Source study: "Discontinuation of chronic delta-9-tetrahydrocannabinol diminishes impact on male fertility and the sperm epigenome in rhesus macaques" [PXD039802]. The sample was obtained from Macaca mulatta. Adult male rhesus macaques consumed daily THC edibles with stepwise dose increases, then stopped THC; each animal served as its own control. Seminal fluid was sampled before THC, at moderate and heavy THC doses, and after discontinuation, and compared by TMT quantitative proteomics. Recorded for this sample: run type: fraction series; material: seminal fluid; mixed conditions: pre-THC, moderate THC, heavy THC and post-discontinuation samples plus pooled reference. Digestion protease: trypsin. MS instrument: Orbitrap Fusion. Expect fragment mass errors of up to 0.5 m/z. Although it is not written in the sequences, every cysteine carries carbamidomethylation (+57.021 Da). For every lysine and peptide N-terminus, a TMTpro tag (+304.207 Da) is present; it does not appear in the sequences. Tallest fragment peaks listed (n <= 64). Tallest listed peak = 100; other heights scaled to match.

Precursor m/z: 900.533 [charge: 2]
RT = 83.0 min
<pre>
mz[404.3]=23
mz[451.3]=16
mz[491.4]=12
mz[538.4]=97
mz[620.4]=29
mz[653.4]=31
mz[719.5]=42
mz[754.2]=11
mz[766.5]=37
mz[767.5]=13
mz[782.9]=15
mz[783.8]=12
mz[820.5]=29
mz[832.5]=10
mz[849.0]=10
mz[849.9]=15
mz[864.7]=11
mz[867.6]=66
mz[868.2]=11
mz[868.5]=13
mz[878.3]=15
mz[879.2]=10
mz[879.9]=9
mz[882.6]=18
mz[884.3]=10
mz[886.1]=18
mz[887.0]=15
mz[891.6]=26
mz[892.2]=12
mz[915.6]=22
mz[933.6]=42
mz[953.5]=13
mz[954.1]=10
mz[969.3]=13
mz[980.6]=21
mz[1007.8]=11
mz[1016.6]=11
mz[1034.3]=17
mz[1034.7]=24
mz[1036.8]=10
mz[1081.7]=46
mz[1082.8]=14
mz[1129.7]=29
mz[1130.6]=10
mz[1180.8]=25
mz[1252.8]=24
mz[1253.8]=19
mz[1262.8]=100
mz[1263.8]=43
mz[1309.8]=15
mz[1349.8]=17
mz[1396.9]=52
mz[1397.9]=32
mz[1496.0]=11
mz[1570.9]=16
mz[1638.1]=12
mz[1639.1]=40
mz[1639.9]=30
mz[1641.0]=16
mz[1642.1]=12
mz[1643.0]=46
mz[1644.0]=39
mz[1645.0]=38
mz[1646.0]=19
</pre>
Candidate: VSEVTLTLDSK
Est. probability: 99%
Formula: C67[13C]14H140N14[15N]4O26; Calculated monoisotopic mass: 1799.0537 Da; Intensity explained: 60%; Measured neutral mass: 1799.051 Da
Identified fragments:
404.3  b1
451.3  y1
491.4  b2
538.4  y2
620.4  b3
653.4  y3
719.5  b4
766.5  y4
767.5  y4 13C
820.5  b5
867.6  y5
891.6  precursor-H2O++
915.6  b6-H2O
933.6  b6
980.6  y6
1016.6  b7-H2O
1034.7  b7
1081.7  y7
1082.8  y7 13C
1129.7  b8-H2O
1130.6  b8-H2O 13C
1180.8  y8
1262.8  b9
1263.8  b9 13C
1309.8  y9
1349.8  b10
1396.9  y10
1397.9  y10 13C